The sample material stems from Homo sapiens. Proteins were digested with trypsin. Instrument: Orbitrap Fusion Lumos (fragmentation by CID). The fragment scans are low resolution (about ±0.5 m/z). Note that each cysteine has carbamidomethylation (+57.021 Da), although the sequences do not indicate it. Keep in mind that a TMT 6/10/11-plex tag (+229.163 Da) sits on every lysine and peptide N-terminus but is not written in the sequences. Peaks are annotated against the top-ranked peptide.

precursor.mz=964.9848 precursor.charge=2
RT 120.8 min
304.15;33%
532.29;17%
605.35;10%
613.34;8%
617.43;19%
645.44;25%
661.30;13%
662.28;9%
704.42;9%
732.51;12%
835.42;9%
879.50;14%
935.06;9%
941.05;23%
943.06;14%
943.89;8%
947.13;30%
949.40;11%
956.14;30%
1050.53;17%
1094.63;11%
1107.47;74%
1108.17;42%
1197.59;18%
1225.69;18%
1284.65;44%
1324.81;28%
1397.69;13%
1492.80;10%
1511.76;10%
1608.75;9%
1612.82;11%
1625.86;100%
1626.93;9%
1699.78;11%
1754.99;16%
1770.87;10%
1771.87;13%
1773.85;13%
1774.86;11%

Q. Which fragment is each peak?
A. b13 = 1625.86, y11 = 1284.65, y2 = 304.15, prec-H2O²⁺ = 956.14, b10 = 1324.81, b4 = 645.44, a4 = 617.43, y10 = 1197.59, b9 = 1225.69, y9 = 1050.53, b3 = 532.29, b14 = 1754.99, b6 = 879.50, y12 = 1397.69, b5 = 732.51, y8 = 949.40, b8 = 1094.63, y14 = 1612.82, b12-H2O = 1492.80, y13 = 1511.76, y5 = 605.35, b13 iso1 = 1626.93, b13-NH3 = 1608.75, y6 = 704.42, y7 = 835.42

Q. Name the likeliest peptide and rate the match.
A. STNISFTNMVSVDER
Certainty: almost certain

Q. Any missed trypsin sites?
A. No site was missed.

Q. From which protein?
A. PRELI domain containing protein 3B (PRELID3B, Q9Y3B1), residues 95 to 109.

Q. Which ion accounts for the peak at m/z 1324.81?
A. Ion b10 is the peak at m/z 1324.81: the first 10 residues (STNISFTNMV), charge 1+.